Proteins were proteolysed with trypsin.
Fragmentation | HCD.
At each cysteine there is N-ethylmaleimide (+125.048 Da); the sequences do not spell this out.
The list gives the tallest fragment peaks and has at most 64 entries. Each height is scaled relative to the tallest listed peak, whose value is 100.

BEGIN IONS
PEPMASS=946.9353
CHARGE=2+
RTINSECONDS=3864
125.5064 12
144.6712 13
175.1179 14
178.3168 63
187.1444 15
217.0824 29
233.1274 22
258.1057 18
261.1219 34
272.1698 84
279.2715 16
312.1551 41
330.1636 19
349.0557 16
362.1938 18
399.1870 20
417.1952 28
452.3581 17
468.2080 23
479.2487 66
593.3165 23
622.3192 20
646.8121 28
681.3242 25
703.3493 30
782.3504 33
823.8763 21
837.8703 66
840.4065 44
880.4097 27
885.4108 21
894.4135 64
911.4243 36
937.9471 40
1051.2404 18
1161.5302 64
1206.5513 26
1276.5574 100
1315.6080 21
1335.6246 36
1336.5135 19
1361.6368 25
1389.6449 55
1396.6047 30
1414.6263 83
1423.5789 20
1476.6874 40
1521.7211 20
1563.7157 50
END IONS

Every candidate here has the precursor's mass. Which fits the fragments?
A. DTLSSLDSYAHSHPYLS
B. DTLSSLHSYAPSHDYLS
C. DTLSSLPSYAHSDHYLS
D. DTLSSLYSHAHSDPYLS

A
Matched fragment ions of the b and y series: 16 for A, 10 for B, 10 for C and 12 for D.

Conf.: confident, 99%
Peak identities:
479.2487: y4
703.3493: y6 +SH
840.4065: y7 +H
911.4243: y8 +A
1161.5302: y10 +SY
1276.5574: y11 +D
1389.6449: y12 +L
1476.6874: y13 +S
1563.7157: y14 +S
782.3504: y14^2
217.0824: b2 +DT
330.1636: b3 +L
417.1952: b4 +S
1414.6263: b13
837.8703: b15^2 +PY
894.4135: b16^2 +L
880.4097: y16-H2O^2
312.1551: b3-H2O
399.1870: b4-H2O
1396.6047: b13-H2O
885.4108: b16-H2O^2
937.9471: prec-H2O^2
233.1274: int. PY-CO
261.1219: int. PY